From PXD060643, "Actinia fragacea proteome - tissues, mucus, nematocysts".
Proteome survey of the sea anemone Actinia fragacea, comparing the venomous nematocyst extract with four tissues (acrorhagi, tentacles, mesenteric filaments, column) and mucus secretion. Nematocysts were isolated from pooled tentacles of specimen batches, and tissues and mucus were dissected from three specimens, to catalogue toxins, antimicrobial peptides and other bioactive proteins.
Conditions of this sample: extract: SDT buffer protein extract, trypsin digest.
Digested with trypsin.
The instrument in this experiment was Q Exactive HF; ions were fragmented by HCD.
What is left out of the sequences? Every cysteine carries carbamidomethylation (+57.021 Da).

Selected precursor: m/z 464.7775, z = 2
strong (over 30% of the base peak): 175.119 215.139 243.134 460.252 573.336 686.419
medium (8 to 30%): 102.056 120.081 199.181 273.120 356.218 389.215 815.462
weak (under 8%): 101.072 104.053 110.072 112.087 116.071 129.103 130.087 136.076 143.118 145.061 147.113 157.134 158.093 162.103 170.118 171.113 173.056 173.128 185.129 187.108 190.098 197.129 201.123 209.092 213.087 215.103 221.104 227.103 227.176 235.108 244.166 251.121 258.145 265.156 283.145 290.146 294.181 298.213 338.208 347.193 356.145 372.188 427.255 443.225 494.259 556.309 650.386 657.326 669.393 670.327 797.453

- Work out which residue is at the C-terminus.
  Arginine (R)

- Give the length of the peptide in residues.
  Its length is 8 residues.

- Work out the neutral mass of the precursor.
  Multiplying (m/z − 1.00728) by 2 gives a neutral mass of 927.540 Da.

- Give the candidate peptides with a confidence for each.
  LELLAVDR (firm)

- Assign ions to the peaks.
  y1: 175.119
y2: 290.146
y3: 389.215
y4: 460.252
y5: 573.336
y6: 686.419
y7: 815.462
b2: 243.134
b3: 356.218
y1-NH3: 158.093
y2-NH3: 273.120
y3-NH3: 372.188
y4-NH3: 443.225
y5-NH3: 556.309
y6-NH3: 669.393
y7-H2O: 797.453
b3-H2O: 338.208
a2: 215.139
internal-AV-CO: 143.118
internal-LA-CO: 157.134
internal-AV: 171.113
internal-LA: 185.129
internal-VD-CO: 187.108
internal-LL-CO: 199.181
internal-VD: 215.103
internal-LL: 227.176
internal-LLA: 298.213
internal-ELLA: 427.255
imm E: 102.056
imm R-NH3: 112.087

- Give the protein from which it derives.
  Protocadherin-like protein (LOC116305383, A0A6P8IZC5, Actinia tenebrosa), residues 900 to 907.

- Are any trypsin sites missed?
  Zero.